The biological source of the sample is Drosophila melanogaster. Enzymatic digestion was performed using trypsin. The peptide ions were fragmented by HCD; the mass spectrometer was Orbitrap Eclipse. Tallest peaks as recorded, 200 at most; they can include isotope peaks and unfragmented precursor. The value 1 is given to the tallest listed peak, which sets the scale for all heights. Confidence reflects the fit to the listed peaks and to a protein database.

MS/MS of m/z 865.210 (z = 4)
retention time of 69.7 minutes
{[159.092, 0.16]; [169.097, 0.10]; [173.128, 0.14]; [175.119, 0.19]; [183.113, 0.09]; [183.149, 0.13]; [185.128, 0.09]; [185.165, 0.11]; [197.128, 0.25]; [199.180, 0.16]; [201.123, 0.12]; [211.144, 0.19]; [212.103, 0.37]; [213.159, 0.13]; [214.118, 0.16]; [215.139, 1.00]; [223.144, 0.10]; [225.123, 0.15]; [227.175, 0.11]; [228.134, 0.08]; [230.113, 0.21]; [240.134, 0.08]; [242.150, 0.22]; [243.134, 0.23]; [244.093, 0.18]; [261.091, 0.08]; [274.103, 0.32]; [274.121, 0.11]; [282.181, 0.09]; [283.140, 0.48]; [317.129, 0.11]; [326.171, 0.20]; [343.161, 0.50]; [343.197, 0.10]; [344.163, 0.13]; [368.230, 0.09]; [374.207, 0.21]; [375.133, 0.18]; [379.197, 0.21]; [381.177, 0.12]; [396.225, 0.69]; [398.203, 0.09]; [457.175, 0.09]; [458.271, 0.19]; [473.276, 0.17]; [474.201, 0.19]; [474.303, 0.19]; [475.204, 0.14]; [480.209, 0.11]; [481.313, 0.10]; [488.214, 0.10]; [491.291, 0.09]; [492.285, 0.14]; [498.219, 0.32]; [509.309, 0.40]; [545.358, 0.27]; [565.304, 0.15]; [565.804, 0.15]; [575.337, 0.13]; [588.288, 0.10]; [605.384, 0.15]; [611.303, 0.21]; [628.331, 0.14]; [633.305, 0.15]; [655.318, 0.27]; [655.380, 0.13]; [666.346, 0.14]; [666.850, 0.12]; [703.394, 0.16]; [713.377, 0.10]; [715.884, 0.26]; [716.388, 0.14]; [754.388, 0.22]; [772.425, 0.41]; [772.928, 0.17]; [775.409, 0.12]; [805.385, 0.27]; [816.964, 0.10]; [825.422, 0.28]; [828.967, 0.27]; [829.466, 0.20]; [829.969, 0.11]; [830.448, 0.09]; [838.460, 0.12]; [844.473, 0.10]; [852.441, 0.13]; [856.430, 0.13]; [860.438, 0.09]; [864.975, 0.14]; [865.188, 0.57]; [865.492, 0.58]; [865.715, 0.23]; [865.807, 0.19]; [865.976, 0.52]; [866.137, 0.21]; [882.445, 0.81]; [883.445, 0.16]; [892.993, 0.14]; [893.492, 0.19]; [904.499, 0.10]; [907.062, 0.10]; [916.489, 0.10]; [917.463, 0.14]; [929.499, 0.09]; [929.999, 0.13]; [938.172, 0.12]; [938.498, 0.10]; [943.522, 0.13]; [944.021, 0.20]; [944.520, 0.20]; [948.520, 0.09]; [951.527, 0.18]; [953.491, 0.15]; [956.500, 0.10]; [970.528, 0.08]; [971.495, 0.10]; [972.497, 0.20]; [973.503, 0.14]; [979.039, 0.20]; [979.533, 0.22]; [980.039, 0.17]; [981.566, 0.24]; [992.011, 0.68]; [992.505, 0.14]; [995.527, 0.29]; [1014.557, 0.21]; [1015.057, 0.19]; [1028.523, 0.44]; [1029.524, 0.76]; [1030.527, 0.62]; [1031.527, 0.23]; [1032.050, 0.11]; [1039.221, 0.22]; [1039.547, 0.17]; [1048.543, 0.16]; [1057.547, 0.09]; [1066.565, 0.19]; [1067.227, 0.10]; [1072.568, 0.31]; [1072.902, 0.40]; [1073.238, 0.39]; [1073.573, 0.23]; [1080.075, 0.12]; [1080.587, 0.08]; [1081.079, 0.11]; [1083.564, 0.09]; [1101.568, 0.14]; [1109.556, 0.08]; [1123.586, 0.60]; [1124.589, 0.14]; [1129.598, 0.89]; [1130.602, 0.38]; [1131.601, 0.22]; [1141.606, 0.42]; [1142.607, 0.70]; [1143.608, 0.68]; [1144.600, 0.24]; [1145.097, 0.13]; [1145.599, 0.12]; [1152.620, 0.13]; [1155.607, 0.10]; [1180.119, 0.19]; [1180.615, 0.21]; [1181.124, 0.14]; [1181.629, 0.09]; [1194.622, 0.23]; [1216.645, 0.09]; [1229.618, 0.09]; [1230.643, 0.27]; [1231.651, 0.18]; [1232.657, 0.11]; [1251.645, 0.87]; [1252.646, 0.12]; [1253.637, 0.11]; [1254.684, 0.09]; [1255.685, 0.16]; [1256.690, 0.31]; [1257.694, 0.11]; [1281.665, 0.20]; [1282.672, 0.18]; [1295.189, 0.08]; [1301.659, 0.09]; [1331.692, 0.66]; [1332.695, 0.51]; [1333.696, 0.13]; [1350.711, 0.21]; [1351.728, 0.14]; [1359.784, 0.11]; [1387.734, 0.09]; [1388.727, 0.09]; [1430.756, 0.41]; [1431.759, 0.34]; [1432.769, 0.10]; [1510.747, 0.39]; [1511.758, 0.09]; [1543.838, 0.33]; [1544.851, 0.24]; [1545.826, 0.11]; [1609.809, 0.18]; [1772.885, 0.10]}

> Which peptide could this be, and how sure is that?
1. ELTGDIQLTKAEMAATQILVTTPEKWDVVTR - 0.99

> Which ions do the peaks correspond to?
159.092 imm. W; 175.119 y1; 215.139 a2; 225.123 b2-H2O; 243.134 b2; 274.103 int. TGD; 274.121 int. MAA; 326.171 b3-H2O; 343.197 int. QLT; 379.197 y6-H2O++; 474.303 y4; 498.219 b5-H2O; 565.304 y9++; 565.804 y9++ 13C; 611.303 b6-H2O; 666.346 y11++; 666.850 y11++ 13C; 715.884 y12++; 716.388 y12++ 13C; 772.425 y13++; 772.928 y13++ 13C; 775.409 y6; 828.967 y14++; 829.466 y14++ 13C; 829.969 y14++ 13C2; 852.441 b8-H2O; 892.993 y15++; 893.492 y15++ 13C; 943.522 y16++; 944.021 y16++ 13C; 944.520 y16++ 13C2; 953.491 b9-H2O; 970.528 y17-NH3++; 971.495 b9; 979.039 y17++; 979.533 y17++ 13C; 980.039 y17++ 13C2; 1014.557 y18++; 1015.057 y18++ 13C; 1028.523 b28+++; 1072.568 y29+++; 1072.902 y29+++ 13C; 1073.238 y29+++ 13C2; 1073.573 y29+++ 13C3; 1080.075 y19++; 1129.598 y9; 1130.602 y9 13C; 1131.601 y9 13C2; 1152.620 b11-H2O; 1180.119 y21++; 1180.615 y21++ 13C; 1181.124 y21++ 13C2; 1181.629 y21++ 13C3; 1230.643 y10; 1231.651 y10 13C; 1232.657 y10 13C2; 1281.665 b12-H2O; 1282.672 b12-H2O 13C; 1331.692 y11; 1332.695 y11 13C; 1333.696 y11 13C2; 1430.756 y12; 1431.759 y12 13C; 1432.769 y12 13C2; 1543.838 y13; 1544.851 y13 13C
Probably mixed in: VNEMIIGGGMAFTFLK (2+), giving 214.118 b2; 343.161 b3; 474.201 b4; 655.380 y5; 1141.606 y11; 1254.684 y12